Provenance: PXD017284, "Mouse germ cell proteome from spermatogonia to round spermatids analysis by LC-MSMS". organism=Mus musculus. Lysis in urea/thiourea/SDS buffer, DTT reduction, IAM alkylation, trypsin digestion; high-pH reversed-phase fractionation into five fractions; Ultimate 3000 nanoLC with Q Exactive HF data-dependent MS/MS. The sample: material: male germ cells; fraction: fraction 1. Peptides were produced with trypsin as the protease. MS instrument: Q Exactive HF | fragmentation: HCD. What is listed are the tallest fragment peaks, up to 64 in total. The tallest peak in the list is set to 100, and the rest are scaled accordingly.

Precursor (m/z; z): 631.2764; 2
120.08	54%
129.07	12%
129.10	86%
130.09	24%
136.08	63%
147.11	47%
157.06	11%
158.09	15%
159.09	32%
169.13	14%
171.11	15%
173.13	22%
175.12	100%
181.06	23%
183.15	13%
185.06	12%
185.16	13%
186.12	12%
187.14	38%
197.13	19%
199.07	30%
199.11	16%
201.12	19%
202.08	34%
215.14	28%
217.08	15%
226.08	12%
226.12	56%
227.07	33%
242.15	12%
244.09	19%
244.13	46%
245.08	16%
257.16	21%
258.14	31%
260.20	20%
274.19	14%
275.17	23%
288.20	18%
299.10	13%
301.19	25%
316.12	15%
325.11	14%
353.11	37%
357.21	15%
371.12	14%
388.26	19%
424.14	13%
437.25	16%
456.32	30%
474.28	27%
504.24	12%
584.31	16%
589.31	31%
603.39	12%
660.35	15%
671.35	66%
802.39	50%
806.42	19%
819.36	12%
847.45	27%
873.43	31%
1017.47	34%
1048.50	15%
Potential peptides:
- EDGSAMSFYVR (99%)
Modifications: none
Chemical formula: C54H80N14O19S
Monoisotopic mass: 1260.5445 Da
Precursor error: -4.9 ppm
Bonds covered: 8 of 10
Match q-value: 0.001
Protein match: Telomeric repeat-binding factor 2-interacting protein 1 (Terf2ip, Q91VL8)
Location: 24-34
Species: Mus musculus
Neutral mass: 1260.538 Da
Fragment matches: 175.12 is y1; 671.35 is y5; 136.08 is imm(Y); 120.08 is imm(F); 802.39 is y6; 1017.47 is y9; 227.07 is b2-H2O; 873.43 is y7; 257.16 is y2-NH3; 437.25 is y3; 584.31 is y4; 245.08 is b2; 217.08 is a2; 158.09 is y1-NH3; 371.12 is b4-H2O; 274.19 is y2